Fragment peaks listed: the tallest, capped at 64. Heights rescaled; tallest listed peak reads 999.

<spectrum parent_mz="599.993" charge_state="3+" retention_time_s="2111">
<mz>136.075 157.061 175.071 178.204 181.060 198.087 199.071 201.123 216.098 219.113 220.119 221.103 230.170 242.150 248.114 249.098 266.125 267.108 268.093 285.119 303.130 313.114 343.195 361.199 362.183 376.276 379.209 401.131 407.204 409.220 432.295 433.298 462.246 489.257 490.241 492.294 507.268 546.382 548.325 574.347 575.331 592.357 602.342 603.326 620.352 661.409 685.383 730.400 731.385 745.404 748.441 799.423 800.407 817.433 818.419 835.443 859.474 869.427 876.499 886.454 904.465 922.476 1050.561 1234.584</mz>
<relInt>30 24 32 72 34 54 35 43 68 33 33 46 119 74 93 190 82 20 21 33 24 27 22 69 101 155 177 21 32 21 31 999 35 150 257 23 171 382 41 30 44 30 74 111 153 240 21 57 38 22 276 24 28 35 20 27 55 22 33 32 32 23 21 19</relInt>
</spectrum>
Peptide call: QHLQIQSSQSDLGK[+229.1629], confident
Chemical formula: C73[13C]4H129N22[15N]O26
Theoretical neutral mass: 1796.9584 Da
Bonds covered: 12 of 13
From protein: Glycine N-acyltransferase-like protein Keg1 (Keg1, Q9DCY0)
Residues: 99-112
Species: Mus musculus
Fragment assignments: internal SS-H2O = 157.061 | internal SS = 175.071 | internal QS-H2O = 198.087 | internal QS = 216.098 | tag ion = 230.170 | internal LQ = 242.150 | b2-H2O = 248.114 | b2-NH3 = 249.098 | b2 = 266.125 | internal QSS-H2O = 285.119 | internal QSS = 303.130 | b3-H2O = 361.199 | b3-NH3 = 362.183 | y1 = 376.276 | b3 = 379.209 | b7-H2O 2+ = 409.220 | y2 = 433.298 | b4-H2O = 489.257 | b4-NH3 = 490.241 | internal HLQI = 492.294 | b4 = 507.268 | y3 = 546.382 | a5 = 592.357 | b5-H2O = 602.342 | b5-NH3 = 603.326 | b5 = 620.352 | y4 = 661.409 | b6-H2O = 730.400 | b6-NH3 = 731.385 | y5 = 748.441 | b7-H2O = 817.433 | b7-NH3 = 818.419 | b7 = 835.443 | y6-NH3 = 859.474 | y6 = 876.499 | b8-H2O = 904.465 | b8 = 922.476 | y8 = 1050.561 | b11-H2O = 1234.584

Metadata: Sample: Mus musculus. Conditions of this sample: run type: fraction series; material: liver; genotype: Hlcs floxed; time: 24 h fasted; tmt mix: eGFP-injected control and iCre-injected Hlcs liver knockout; fraction: 24. Digested with trypsin. Run on Orbitrap Fusion Lumos, fragmented with HCD.